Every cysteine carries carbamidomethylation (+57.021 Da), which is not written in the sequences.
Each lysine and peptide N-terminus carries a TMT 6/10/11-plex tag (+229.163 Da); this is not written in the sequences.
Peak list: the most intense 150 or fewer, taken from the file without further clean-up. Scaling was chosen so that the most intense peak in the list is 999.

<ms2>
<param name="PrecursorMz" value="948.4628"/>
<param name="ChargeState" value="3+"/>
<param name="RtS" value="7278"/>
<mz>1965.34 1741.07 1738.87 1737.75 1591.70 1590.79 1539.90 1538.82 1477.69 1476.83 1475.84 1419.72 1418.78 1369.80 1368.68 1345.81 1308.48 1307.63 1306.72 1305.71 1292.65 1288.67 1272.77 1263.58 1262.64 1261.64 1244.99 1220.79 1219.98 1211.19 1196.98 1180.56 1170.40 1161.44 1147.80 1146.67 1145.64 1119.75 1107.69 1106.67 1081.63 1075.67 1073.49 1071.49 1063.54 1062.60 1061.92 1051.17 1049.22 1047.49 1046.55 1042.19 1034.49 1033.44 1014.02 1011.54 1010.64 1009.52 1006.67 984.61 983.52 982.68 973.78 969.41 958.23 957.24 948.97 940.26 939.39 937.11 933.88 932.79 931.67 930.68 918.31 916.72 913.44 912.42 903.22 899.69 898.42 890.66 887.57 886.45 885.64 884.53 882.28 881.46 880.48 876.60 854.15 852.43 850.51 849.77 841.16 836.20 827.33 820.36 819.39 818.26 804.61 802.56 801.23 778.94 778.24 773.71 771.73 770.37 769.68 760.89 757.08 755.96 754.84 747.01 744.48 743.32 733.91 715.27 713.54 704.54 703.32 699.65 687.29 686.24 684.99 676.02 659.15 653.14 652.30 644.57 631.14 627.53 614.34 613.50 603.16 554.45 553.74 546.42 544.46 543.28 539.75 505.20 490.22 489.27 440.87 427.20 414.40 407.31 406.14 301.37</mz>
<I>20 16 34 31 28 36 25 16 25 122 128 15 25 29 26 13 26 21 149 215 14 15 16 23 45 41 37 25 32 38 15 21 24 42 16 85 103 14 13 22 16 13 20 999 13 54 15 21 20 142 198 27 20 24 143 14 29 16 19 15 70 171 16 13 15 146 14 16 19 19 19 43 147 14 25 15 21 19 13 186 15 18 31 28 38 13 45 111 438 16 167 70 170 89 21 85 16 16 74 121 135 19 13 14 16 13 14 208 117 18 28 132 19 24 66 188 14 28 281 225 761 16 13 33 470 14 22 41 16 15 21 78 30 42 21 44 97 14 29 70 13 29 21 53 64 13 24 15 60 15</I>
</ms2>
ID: AIEAEHPEFN(+0.98)GLCVDLDPTVSGSR
Estimated probability: 99%
Chemical formula: C119[13C]4H192N31[15N]O43S
Precursor error: +0.7 ppm
Protein: Narbonolide/10-deoxymethynolide synthase PikA1 (PAPYR_8948, A0ABQ8U9J5)
Location: 11165-11188
Species: Paratrimastix pyriformis
Annotation:
406.14: y4
407.31: y4 M+1
414.40: b2
440.87: b6²⁺
489.27: b7²⁺
505.20: y5
543.28: b3
544.46: b3 M+1
553.74: b8²⁺
627.53: b9²⁺
684.99: b10²⁺
703.32: y7
713.54: b11²⁺
743.32: b5
744.48: b5 M+1
770.37: b12²⁺
818.26: y8
819.39: y8 M+1
849.77: b13²⁺
880.48: b6
881.46: b6 M+1
899.69: b14²⁺
913.44: y9-H2O
931.67: y9
932.79: y9 M+1
957.24: b15²⁺
982.68: y18²⁺
1046.55: y10
1047.49: y10 M+1
1051.17: y19²⁺
1071.49: b17²⁺
1106.67: b8
1107.69: b8 M+1
1145.64: y11
1146.67: y11 M+1
1305.71: y12
1306.72: y12 M+1
1368.68: b10
1418.78: y13
1419.72: y13 M+1
1475.84: y14
1476.83: y14 M+1
1590.79: y15
1591.70: y15 M+1
1737.75: y16
1738.87: y16 M+1

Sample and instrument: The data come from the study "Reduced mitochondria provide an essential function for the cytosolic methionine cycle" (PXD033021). The sample was prepared from Paratrimastix pyriformis. Sample details: material: cells; tmt channels: differential centrifugation subcellular fractions (LOPIT). The proteins were cleaved with trypsin. The measurements used Orbitrap Fusion as the mass spectrometer and CID for fragmentation. The fragment scans are low resolution (about ±0.5 m/z).